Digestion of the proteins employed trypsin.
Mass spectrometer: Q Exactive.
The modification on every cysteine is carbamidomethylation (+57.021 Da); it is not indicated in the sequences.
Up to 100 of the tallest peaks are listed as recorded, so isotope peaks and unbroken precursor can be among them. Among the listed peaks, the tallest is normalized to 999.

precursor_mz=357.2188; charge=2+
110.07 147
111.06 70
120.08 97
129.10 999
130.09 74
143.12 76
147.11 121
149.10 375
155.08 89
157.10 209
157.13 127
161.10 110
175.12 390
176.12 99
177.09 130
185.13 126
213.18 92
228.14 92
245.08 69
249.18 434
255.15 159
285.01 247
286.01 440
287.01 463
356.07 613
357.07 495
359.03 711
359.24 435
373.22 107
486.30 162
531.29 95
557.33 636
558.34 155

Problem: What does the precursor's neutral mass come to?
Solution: 712.423 Da, from (m/z − 1.00728) × 2.

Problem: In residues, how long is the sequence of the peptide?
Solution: 7 residues in total.

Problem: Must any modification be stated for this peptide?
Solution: None to report.

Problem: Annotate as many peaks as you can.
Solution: y1 = 175.12, y3 = 373.22, y4 = 486.30, y5 = 557.33, b2 = 157.10, b3 = 228.14, y2-NH3 = 255.15, a2 = 129.10, y1 isotope = 176.12, y5 isotope = 558.34

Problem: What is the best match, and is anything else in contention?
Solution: GVALTPR
Estimated confidence: very high, 98%
Other contenders: none

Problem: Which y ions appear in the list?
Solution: y1, y3, y4 and y5.

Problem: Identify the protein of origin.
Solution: 2-oxoadipate dioxygenase/decarboxylase (Rv3292, P9WL01), residues 301 to 307.